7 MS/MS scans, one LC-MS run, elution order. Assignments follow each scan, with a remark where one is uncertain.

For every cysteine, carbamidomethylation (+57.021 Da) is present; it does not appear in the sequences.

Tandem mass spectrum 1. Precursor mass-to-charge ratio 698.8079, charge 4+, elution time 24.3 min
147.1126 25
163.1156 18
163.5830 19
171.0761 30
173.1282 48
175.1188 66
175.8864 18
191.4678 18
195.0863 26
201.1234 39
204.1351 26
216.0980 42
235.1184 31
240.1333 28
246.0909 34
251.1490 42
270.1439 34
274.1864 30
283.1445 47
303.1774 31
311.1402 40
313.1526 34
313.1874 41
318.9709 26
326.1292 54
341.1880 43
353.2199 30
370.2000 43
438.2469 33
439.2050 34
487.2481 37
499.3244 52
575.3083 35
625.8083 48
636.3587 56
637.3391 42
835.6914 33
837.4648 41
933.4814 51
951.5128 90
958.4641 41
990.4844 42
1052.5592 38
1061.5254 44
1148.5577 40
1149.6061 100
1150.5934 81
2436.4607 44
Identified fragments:
m/z 147.11: y(1)+
m/z 204.14: y(2)+
m/z 341.19: y(3)+
m/z 438.25: y(4)+
m/z 933.48: y(8)+
m/z 990.48: y(9)+
m/z 1061.53: y(10)+
m/z 1148.56: y(11)+
m/z 326.13: b(3)+
m/z 439.21: b(4)+
m/z 216.10: internal SAG
m/z 313.15: internal SAGP
Best candidate: GMHIHTFGDNTN(deam)GCTSAGPHFNPHGK, 0.70 / GMHIHTFGDN(deam)TNGCTSAGPHFNPHGK, 0.15

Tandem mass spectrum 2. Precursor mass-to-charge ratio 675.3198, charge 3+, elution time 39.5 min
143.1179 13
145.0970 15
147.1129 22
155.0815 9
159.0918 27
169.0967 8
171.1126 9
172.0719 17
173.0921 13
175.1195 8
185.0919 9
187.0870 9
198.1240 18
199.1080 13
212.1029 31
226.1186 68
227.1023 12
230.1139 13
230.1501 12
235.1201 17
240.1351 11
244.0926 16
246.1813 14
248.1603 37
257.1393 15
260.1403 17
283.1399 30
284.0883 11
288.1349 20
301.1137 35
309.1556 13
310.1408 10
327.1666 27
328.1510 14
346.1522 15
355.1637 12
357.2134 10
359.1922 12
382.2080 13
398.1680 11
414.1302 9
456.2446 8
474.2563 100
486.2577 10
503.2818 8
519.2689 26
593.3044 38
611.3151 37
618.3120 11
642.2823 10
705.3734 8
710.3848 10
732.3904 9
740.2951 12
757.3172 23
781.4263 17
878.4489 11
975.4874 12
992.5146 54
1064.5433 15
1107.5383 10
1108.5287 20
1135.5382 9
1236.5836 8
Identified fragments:
m/z 147.11: y(1)+
m/z 248.16: y(2)+
m/z 474.26: y(4)+
m/z 611.32: y(5)+
m/z 710.38: y(6)+
m/z 781.43: y(7)+
m/z 992.51: y(9)+
m/z 1107.54: y(10)+
m/z 1236.58: y(11)+
m/z 230.15: y(2)-H2O+
m/z 359.19: y(3)-H2O+
m/z 456.24: y(4)-H2O+
m/z 593.30: y(5)-H2O+
m/z 382.21: y(7)-H2O++
m/z 975.49: y(9)-NH3+
m/z 283.14: internal PNA
m/z 309.16: internal PQT-H2O
m/z 310.14: internal PET-H2O
m/z 327.17: internal PQT
m/z 328.15: internal PET
m/z 398.17: internal DPNA
m/z 519.27: internal PNAVH
m/z 757.32: internal PQTWED
m/z 159.09: imm(W)
Best candidate: GAFPQTWEDPNAVHPETK, 0.99
Chemical formula: C91H130N24O29 | Calculated monoisotopic mass: 2022.9436 Da | Termini: one end was not made by the enzyme | Stretches of unproven order: G1-W7, P10-N11, P15-E16

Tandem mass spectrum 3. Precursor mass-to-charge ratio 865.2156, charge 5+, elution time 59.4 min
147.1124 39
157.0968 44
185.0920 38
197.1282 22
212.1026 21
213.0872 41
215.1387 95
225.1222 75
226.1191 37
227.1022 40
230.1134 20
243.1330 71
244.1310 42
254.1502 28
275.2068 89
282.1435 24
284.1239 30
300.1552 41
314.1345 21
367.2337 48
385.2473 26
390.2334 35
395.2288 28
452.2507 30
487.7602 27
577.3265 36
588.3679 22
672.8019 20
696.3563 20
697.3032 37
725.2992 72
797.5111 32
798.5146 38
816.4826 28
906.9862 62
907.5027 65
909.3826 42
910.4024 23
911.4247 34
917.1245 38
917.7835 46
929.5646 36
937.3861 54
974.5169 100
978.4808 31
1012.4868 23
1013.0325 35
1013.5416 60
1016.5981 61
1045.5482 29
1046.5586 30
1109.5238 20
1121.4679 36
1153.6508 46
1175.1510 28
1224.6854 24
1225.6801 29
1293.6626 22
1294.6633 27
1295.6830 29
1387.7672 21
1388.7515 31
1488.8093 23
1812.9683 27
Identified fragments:
m/z 147.11: y(1)+
m/z 275.21: y(2)+
m/z 390.23: y(3)+
m/z 588.37: y(5)+
m/z 816.48: y(7)+
m/z 929.56: y(8)+
m/z 1016.60: y(9)+
m/z 1153.65: y(10)+
m/z 577.33: y(10)++
m/z 1224.69: y(11)+
m/z 1387.77: y(12)+
m/z 1488.81: y(13)+
m/z 1812.97: y(16)+
m/z 906.99: y(16)++
m/z 1013.03: y(18)++
m/z 917.12: y(25)+++
m/z 978.48: y(27)+++
m/z 243.13: b(2)+
m/z 300.16: b(3)+
m/z 696.36: b(7)+
m/z 1012.49: b(10)+
m/z 225.12: b(2)-H2O+
m/z 282.14: b(3)-H2O+
m/z 395.23: b(4)-H2O+
m/z 452.25: b(5)-H2O+
m/z 1109.52: b(11)-NH3+
m/z 215.14: a(2)+
m/z 157.10: internal PS-CO
m/z 185.09: internal PS
m/z 212.10: internal PN
m/z 213.09: internal PD
m/z 227.10: internal PE
m/z 230.11: internal TQ
m/z 284.12: internal GPE
m/z 314.13: internal PES
m/z 1013.54: y(18)++ M+1
m/z 1225.68: y(11)+ M+1
Best candidate: ELGLGPESTQNCTPSPDFNGGHPDPNLTYAHSLVEVVDKK with an M+2 precursor, 0.40 / ELGLGPESTQNCTPSPDFN(deam)GGHPDPNLTYAHSLVEVVDKK with an M+1 precursor, 0.40 / ELGLGPESTQN(deam)CTPSPDFNGGHPDPNLTYAHSLVEVVDKK with an M+1 precursor, 0.05
A deamidated peptide is hard to tell from a heavier isotope of the unmodified one.

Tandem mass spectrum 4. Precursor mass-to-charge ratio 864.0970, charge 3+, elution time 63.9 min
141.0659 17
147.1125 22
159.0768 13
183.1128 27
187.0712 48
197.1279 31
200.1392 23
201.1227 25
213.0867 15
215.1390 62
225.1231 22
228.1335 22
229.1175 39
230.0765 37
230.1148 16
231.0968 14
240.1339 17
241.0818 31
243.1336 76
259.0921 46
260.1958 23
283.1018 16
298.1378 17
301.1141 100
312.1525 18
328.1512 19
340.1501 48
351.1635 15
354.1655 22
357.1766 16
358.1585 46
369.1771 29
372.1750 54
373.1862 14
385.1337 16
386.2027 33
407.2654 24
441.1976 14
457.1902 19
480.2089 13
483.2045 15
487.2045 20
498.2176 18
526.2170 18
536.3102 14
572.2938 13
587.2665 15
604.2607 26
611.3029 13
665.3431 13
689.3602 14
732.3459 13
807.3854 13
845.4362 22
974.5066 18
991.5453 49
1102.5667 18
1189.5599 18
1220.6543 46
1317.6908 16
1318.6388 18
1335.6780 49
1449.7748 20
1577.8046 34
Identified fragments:
m/z 147.11: y(1)+
m/z 260.20: y(2)+
m/z 407.27: y(3)+
m/z 536.31: y(4)+
m/z 991.55: y(8)+
m/z 1220.65: y(10)+
m/z 1335.68: y(11)+
m/z 1577.80: y(13)+
m/z 187.07: b(2)+
m/z 301.11: b(3)+
m/z 845.44: y(7)-H2O+
m/z 283.10: b(3)-H2O+
m/z 526.22: b(5)-NH3+
m/z 159.08: a(2)+
m/z 328.15: internal PTE
m/z 340.15: internal EEV-H2O
m/z 354.17: internal ELE-H2O
m/z 357.18: internal NLE
m/z 358.16: internal EEV
m/z 372.18: internal ELE
m/z 457.19: internal PTEE
m/z 487.20: internal EEVE
m/z 604.26: internal PTEEF
Best candidate: AN(deam)NLELEEVEIDTQKPTEEFLK, 0.95
Chemical formula: C113H180N26O43 | Calculated monoisotopic mass: 2589.2698 Da | Stretches of unproven order: A1-N2, L4-V9, E10-I11, T13-Q14, K15-E18

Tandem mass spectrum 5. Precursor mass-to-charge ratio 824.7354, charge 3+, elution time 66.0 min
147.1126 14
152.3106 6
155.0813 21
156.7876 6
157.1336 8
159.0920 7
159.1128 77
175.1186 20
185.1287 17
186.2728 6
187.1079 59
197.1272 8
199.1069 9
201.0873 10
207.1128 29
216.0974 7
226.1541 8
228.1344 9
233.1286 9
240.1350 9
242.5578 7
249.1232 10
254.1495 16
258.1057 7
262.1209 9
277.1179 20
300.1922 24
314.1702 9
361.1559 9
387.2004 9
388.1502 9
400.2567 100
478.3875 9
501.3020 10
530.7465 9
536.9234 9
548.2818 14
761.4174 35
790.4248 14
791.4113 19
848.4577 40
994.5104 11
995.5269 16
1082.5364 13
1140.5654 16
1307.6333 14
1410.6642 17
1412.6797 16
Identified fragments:
m/z 147.11: y(1)+
m/z 400.26: y(4)+
m/z 501.30: y(5)+
m/z 761.42: y(7)+
m/z 848.46: y(8)+
m/z 1307.63: y(12)+
m/z 187.11: b(2)+
m/z 300.19: b(3)+
m/z 159.11: a(2)+
m/z 155.08: internal PG
m/z 157.13: internal LA-CO
m/z 185.13: internal LA
m/z 199.11: internal TP
m/z 201.09: internal AE
m/z 249.12: internal EF-CO
m/z 254.15: internal PGV
m/z 277.12: internal EF
m/z 314.17: internal LAE
Best candidate: SVLAEFEEMKMDNVSPYTPGVK with an M+1 precursor, 0.90
Chemical formula: C109H171N25O36S2 | Calculated monoisotopic mass: 2470.1760 Da | Stretches of unproven order: S1-V2, A4-K10, M11-V14, P16-Y17, P19-V21

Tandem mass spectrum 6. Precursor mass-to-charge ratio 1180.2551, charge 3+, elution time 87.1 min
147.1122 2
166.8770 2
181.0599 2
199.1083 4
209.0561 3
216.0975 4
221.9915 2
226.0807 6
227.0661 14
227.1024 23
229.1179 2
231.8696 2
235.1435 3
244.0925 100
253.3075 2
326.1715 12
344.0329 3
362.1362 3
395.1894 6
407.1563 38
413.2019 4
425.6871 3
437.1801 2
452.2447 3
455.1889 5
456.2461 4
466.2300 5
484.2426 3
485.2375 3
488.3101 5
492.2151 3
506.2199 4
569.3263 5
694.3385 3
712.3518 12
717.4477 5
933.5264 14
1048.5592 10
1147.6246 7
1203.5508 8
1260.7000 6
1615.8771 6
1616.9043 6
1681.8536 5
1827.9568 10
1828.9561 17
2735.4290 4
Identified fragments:
m/z 147.11: y(1)+
m/z 488.31: y(4)+
m/z 717.45: y(6)+
m/z 933.53: y(8)+
m/z 1048.56: y(9)+
m/z 1147.62: y(10)+
m/z 1260.70: y(11)+
m/z 1615.88: y(15)+
m/z 1827.96: y(17)+
m/z 244.09: b(2)+
m/z 407.16: b(3)+
m/z 506.22: b(4)+
m/z 226.08: b(2)-H2O+
m/z 227.07: b(2)-NH3+
m/z 216.10: a(2)+
m/z 199.11: internal PE-CO
m/z 227.10: internal PE
m/z 229.12: internal EV
m/z 326.17: internal VPE
m/z 413.20: internal PEVS
m/z 455.19: internal PDGGQ
m/z 484.24: internal PEVSA
m/z 1828.96: y(17)+ M+1
Best candidate: DQYVPEVSALDFTQDPDGGQLLVDSETKDLLK with an M+3 precursor, 0.90
Chemical formula: C155H243N37O57 | Calculated monoisotopic mass: 3534.7254 Da | Stretches of unproven order: D1-Q2, P5-D15, P16-D17, G18-L21, S25-E26, T27-K28, D29-L31

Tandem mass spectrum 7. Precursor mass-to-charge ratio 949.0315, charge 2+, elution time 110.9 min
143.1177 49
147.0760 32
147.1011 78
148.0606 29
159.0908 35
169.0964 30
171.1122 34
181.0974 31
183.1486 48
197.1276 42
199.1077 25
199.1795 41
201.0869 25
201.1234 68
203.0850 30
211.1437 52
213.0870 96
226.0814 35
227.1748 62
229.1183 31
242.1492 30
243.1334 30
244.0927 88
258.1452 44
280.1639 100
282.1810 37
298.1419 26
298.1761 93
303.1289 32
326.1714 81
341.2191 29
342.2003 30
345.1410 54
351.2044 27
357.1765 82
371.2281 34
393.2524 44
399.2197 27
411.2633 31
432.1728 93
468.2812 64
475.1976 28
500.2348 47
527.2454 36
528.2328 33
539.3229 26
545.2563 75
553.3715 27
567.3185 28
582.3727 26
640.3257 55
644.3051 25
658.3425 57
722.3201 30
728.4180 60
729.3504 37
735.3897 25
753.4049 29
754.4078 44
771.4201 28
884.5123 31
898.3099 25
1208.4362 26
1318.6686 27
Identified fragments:
m/z 148.06: y(1)+
m/z 728.42: y(7)+
m/z 303.13: b(3)+
m/z 432.17: b(4)+
m/z 545.26: b(5)+
m/z 658.34: b(6)+
m/z 771.42: b(7)+
m/z 884.51: b(8)+
m/z 243.13: y(2)-H2O+
m/z 527.25: b(5)-H2O+
m/z 528.23: b(5)-NH3+
m/z 640.33: b(6)-H2O+
m/z 753.40: b(7)-H2O+
m/z 754.41: b(7)-NH3+
m/z 258.15: internal SLG
m/z 280.16: internal PLS-H2O
m/z 282.18: internal APL
m/z 298.18: internal PLS
m/z 342.20: internal LLD
m/z 345.14: internal TNE
m/z 357.18: internal NEI
m/z 371.23: internal LSLG
m/z 411.26: internal PLSL
m/z 468.28: internal PLSLG
Best candidate: STNEILLLDVAPLSLGIE, 0.90
Chemical formula: C85H145N19O29 | Calculated monoisotopic mass: 1896.0456 Da | Termini: one end was not made by the enzyme | Stretches of unproven order: S1-N3, D9-A11, P12-I17

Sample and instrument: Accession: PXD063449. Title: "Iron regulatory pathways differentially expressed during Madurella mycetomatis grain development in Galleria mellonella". Sample source (organism): Madurella mycetomatis. Madurella mycetomatis grain formation was studied in a Galleria mellonella larval infection model by transcriptomics. Cleaved with trypsin. MS instrument: Q Exactive | fragmentation: HCD.